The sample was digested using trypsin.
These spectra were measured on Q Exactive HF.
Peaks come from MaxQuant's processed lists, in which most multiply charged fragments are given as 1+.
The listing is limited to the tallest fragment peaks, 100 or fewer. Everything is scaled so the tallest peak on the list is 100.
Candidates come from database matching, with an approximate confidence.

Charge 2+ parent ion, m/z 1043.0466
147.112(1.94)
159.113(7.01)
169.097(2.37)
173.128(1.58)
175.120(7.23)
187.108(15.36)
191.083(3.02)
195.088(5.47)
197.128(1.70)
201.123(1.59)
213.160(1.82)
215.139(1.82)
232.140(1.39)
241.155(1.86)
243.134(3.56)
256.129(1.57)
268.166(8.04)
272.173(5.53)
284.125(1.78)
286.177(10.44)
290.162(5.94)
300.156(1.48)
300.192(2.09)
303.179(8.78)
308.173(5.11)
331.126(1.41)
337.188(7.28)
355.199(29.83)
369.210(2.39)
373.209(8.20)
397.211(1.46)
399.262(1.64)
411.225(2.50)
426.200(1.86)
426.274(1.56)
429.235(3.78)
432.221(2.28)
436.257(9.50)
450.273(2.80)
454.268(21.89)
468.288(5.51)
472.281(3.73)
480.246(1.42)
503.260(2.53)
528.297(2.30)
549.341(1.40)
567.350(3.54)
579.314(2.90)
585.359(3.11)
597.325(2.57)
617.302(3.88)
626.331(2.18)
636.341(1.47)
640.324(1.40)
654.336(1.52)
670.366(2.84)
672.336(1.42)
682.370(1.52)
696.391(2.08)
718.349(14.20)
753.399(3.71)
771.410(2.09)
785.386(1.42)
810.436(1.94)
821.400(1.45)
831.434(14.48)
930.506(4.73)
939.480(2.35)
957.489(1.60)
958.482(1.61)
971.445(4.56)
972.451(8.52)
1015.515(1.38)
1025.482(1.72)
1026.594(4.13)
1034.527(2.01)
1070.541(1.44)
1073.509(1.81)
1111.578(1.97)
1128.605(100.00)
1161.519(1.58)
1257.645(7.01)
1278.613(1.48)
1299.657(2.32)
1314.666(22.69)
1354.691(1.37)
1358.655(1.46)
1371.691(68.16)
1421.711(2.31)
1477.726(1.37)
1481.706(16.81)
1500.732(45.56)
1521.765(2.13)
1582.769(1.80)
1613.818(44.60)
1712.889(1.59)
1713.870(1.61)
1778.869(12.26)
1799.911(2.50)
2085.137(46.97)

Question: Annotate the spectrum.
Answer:
- y1, 175.120
- y3, 303.179
- y4, 432.221
- y5, 503.260
- y6, 617.302
- y7, 718.349
- y8, 831.434
- y9, 930.506
- y11, 1128.605
- y12, 1257.645
- y13, 1314.666
- y14, 1371.691
- y15, 1500.732
- y16, 1613.818
- y17, 1712.889
- y18, 1799.911
- b2, 187.108
- b3, 286.177
- b4, 373.209
- b5, 472.281
- b6, 585.359
- b10, 957.489
- y11-NH3, 1111.578
- b2-H2O, 169.097
- b3-H2O, 268.166
- b4-H2O, 355.199
- b5-H2O, 454.268
- b6-H2O, 567.350
- b7-H2O, 696.391
- b9-H2O, 810.436
- b10-H2O, 939.480
- a2, 159.113
- p-NH3 2+, 1034.527
- int(TV-CO), 173.128
- int(IT-H2O), 197.128
- int(TV), 201.123
- int(VL), 213.160
- int(IT), 215.139
- int(LE), 243.134
- int(GEP), 284.125
- int(LEG), 300.156
- int(SVL), 300.192
- int(VSVL), 399.262
- int(SVLE), 429.235

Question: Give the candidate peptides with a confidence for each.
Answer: SVVSVLEGGEPTVITNAEGAR (0.99)